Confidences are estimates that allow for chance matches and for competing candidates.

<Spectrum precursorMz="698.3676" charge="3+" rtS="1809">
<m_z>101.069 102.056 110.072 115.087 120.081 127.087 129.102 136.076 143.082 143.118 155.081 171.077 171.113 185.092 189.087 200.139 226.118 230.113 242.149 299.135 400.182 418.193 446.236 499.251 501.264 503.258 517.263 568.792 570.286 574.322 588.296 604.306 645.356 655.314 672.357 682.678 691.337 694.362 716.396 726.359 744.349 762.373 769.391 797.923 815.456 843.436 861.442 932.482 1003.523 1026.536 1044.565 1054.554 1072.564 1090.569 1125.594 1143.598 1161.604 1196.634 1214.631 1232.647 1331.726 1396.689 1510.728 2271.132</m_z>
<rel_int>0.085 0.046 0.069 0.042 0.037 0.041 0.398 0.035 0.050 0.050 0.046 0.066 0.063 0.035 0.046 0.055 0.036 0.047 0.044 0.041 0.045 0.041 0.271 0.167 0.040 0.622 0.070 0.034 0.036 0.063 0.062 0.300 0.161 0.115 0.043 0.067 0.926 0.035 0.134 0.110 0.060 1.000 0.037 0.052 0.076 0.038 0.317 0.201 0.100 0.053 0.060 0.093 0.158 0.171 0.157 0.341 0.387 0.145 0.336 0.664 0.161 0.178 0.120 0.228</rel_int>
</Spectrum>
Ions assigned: 101.069 -> Imm-Q | 115.087 -> int AA-CO | 127.087 -> int GP-CO | 143.082 -> int AA | 143.118 -> int VA-CO | 155.081 -> int GP | 171.077 -> b2-H2O | 171.113 -> int VA | 185.092 -> int PS | 189.087 -> b2 | 200.139 -> int AK | 230.113 -> int TQ | 242.149 -> int AAV | 299.135 -> b3-H2O | 400.182 -> b4-H2O | 418.193 -> b4 | 446.236 -> y4 | 499.251 -> b5-H2O | 501.264 -> b10-H2O^2 | 503.258 -> y5 | 517.263 -> b5 | 570.286 -> b6-H2O | 588.296 -> b6 | 604.306 -> y6 | 691.337 -> y7 | 716.396 -> b7 | 762.373 -> y8 | 843.436 -> y9-H2O | 861.442 -> y9 | 932.482 -> y10 | 1003.523 -> y11 | 1072.564 -> b11-H2O | 1090.569 -> b11 | 1143.598 -> b12-H2O | 1161.604 -> b12 | 1214.631 -> b13-H2O | 1232.647 -> b13 | 1331.726 -> b14
Possible sequences:
* STQTVAKTTTAAAVASTGPSSR	99%
Modified residues: none; Calculated monoisotopic mass: 2092.0760 Da; Precursor mass error: +2.4 ppm; Share of listed intensity explained: 74%; Source protein: Microtubule-associated protein 4 (MAP4, P27816); Observed mass: 2092.081 Da

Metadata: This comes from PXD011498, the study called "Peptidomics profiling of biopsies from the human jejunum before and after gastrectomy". Sample species: Homo sapiens. Sample conditions: material: jejunum biopsy tissue; extract: peptides, guanidine HCl homogenate, acetonitrile precipitation, HLB solid phase extraction, reduced and alkylated. A protease was not used on the sample before the peptides were measured. The mass spectrometer was Q Exactive.